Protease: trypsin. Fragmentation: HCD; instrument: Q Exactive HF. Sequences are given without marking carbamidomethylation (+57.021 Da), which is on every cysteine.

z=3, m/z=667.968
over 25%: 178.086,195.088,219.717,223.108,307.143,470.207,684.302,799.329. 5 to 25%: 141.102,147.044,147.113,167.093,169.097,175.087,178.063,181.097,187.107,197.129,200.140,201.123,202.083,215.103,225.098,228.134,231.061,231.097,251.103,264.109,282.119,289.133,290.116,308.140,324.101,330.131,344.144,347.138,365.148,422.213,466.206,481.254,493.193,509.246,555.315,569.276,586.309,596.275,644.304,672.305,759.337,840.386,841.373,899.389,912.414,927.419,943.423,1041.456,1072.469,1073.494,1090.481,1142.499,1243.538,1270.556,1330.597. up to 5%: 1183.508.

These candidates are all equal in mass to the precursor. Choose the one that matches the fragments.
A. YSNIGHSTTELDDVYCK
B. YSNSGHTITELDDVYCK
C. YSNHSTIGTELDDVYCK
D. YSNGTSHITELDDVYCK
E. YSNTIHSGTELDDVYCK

YSNIGHSTTELDDVYCK (A). Compare the matched b and y ions: 14 for A, 12 for B, 12 for C, 12 for D and 12 for E.

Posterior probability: 99%
Ion assignments: y1 = 147.113; int(GH-CO) = 167.093; int(DV-CO) = 187.107; int(GH) = 195.088; int(NI-CO) = 200.140; int(SN) = 202.083; int(DV) = 215.103; a2 = 223.108; int(HS) = 225.098; int(NI) = 228.134; int(DD) = 231.061; int(TE) = 231.097; b2 = 251.103; int(GHS-H2O) = 264.109; int(GHS) = 282.119; y2-H2O = 289.133; y2-NH3 = 290.116; y2 = 307.143; int(YC) = 324.101; int(DDV) = 330.131; int(LDD) = 344.144; b3-H2O = 347.138; b3 = 365.148; int(NIGH) = 422.213; y3 = 470.207; int(DDVY) = 493.193; y4 = 569.276; b6 = 672.305; y5 = 684.302; b7 = 759.337; y6 = 799.329; y7 = 912.414; b9-H2O = 943.423; y8 = 1041.456; b10-H2O = 1072.469; b10 = 1090.481; y9 = 1142.499